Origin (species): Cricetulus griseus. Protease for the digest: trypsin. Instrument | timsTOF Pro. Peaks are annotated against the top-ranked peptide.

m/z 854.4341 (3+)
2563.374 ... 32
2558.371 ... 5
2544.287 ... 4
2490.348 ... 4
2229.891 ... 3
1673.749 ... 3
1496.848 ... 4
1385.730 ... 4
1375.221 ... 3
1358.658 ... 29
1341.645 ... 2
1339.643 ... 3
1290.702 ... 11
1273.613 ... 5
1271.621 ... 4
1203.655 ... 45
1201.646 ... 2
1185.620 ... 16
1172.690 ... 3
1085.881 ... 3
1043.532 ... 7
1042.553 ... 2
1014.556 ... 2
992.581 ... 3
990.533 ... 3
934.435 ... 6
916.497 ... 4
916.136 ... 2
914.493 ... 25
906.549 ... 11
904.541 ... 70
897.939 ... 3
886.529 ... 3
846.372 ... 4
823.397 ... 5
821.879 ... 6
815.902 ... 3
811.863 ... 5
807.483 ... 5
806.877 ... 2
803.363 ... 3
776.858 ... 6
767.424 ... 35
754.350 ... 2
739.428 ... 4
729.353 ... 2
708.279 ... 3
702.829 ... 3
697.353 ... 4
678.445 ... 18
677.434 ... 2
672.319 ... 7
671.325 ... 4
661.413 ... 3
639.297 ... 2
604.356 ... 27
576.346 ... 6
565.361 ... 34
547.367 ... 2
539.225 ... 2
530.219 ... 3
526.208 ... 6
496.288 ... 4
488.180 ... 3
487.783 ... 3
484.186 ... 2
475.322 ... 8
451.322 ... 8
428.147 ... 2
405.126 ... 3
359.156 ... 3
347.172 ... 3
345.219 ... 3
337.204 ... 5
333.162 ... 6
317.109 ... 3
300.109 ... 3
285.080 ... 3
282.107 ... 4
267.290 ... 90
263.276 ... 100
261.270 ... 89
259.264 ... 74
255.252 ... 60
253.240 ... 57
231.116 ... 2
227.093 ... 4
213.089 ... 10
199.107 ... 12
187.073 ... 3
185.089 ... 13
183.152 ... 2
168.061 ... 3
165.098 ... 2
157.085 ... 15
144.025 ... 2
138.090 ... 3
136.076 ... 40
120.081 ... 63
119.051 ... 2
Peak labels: F immonium at 120.081 | Y immonium at 136.076 | DNS internal at 317.109 | y(1) at 451.322 | b(2) at 475.322 | y(6)-NH3++ at 487.783 | y(6)++ at 496.288 | y(2) at 565.361 | b(3) at 604.356 | PDSPEL internal at 639.297 | y(3)-NH3 at 661.413 | y(3) at 678.445 | y(16)+++ at 729.353 | a(4) at 739.428 | b(4) at 767.424 | y(4) at 807.483 | y(12)-NH3++ at 815.902 | y(5)-H2O at 886.529 | y(13)++ at 897.939 | y(5) at 904.541 | b(5) at 914.493 | a(6) at 1014.556 | b(6) at 1042.553 | y(8)-H2O at 1185.620 | y(8) at 1203.655 | b(8) at 1271.621 | y(9) at 1290.702 | b(9)-NH3 at 1341.645 | b(9) at 1358.658
Putative peptide: (tmtpro)-AVEYFQDNSPDSPELNK(tmtpro), 99%
Modified residues: a TMTpro tag on the N-terminus and a TMTpro tag on K17; Monoisotopic mass: 2560.2942 Da; Mass error: -5.4 ppm; Share of listed intensity explained: 38%; Bond coverage: 14 of 16; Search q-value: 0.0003; Neutral mass: 2560.280 Da